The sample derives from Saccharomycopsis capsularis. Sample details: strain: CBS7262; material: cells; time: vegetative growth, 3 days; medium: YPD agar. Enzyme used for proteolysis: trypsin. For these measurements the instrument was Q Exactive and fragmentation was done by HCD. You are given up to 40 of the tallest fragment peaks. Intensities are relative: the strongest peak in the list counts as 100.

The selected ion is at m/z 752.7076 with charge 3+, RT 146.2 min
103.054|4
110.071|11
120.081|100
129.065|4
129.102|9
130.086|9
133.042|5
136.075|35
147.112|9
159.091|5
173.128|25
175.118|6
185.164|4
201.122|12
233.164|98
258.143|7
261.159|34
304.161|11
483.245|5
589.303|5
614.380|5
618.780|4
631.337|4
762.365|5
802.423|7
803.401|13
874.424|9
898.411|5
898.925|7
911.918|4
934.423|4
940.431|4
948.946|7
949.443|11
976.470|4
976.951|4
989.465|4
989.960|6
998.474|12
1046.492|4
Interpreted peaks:
- y1, 147.112
- y6, 614.380
- y16 2+, 898.411
- y17 2+, 948.946
- y18 2+, 998.474
- b2, 261.159
- b11 2+, 618.780
- y1-H2O, 129.102
- y1-NH3, 130.086
- y17-NH3 2+, 940.431
- y18-H2O 2+, 989.465
- b18-H2O 2+, 989.960
- b19-H2O 2+, 1046.492
- a2, 233.164
- int(VT-CO), 173.128
- int(VT), 201.122
- int(SLG), 258.143
- immonium H, 110.071
- immonium F, 120.081
- immonium C(cam), 133.042
- y17 2+ M+1, 949.443
Candidate peptides: {"FIVTSADVIHDFC[+57.0215]VPSLGLK, carrying a potassium ion in place of a proton (+37.956 Da) at an undetermined site": 0.40}
Precursor neutral mass: 2255.101 Da